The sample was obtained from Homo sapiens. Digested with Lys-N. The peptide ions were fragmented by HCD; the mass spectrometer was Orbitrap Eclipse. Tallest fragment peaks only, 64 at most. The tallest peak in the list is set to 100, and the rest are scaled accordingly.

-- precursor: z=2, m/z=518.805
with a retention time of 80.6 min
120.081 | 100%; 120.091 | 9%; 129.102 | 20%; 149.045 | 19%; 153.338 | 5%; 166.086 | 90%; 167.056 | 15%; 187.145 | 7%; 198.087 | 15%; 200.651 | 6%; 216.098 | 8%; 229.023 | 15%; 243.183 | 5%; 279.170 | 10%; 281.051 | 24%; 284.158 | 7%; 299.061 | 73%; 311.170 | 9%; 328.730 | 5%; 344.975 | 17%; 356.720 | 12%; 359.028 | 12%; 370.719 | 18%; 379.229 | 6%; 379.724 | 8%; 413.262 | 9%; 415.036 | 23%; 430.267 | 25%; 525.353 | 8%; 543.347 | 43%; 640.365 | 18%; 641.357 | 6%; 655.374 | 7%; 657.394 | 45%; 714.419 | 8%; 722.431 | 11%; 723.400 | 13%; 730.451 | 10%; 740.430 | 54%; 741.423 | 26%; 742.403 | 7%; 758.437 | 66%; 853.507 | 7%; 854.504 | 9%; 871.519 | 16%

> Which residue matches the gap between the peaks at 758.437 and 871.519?
Subtraction gives 113.082, which matches the residue mass of leucine or isoleucine (L/I) (113.084).

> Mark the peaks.
166.086 y1 +F, 279.170 y2 +L, 430.267 b4, 543.347 b5 +I, 657.394 b6 +N, 758.437 b7 +T, 379.724 b7²⁺, 871.519 b8 +L, 640.365 b6-NH3, 740.430 b7-H2O, 741.423 b7-NH3, 370.719 b7-H2O²⁺, 853.507 b8-H2O, 854.504 b8-NH3, 198.087 internal NT-H2O, 216.098 internal NT, 120.081 imm(F)

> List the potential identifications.
KSTLINTLF, 99%

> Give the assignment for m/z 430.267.
m/z 430.267 corresponds to b4, i.e. the first 4 residues (KSTL), charge 1+.

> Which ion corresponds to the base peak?
m/z 120.081 is due to imm(F), that is, the immonium ion of phenylalanine.

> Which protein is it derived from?
Septin-9 (SEPTIN9, Q9UHD8), residues 311 to 319.

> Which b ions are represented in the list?
b4, b5, b6, b7 and b8.